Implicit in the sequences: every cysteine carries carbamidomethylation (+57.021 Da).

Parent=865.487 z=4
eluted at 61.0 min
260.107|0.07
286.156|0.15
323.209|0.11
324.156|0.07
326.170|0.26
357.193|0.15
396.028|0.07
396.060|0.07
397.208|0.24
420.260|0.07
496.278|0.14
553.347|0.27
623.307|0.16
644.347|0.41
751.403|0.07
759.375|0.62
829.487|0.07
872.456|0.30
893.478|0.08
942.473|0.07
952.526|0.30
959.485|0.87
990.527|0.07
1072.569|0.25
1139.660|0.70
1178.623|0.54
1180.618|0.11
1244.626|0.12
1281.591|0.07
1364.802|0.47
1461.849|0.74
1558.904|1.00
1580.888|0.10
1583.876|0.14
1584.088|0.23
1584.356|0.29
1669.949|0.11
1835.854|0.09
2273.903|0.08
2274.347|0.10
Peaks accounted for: y5 (553.347); y7 +YI (829.487); y10 +PNV (1139.660); y12 +PK (1364.802); y13 +P (1461.849); y14 +P (1558.904); b2 +VW (286.156); b3 +A (357.193); b9 (952.526); b11 +PE (1178.623); y15-NH3 (1669.949); b19-H2O²⁺ (990.527); internal PPK (323.209); internal PEP (324.156); internal PVE (326.170); internal PVEA (397.208); internal PPPK (420.260); internal PVEAV (496.278); internal PVEAPE (623.307)
Proposed sequence: VWAAKPVEAPEPVEAVVQPPPKPNVYIPAPLR (probable, 90%)
Theoretical neutral mass: 3457.9126 Da
Bonds covered: 10 of 31
Species: Schistosoma mansoni
Order taken from the database: V1-W2, A4-A9, P10-E11, P12-Q18, P21-K22, P23-V25, Y26-I27, P28-R32

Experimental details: Sample organism: Schistosoma mansoni. Conditions of this sample: material: esophageal fragment; time: adult, 45 days after mouse infection. Peptides were generated by digestion with trypsin.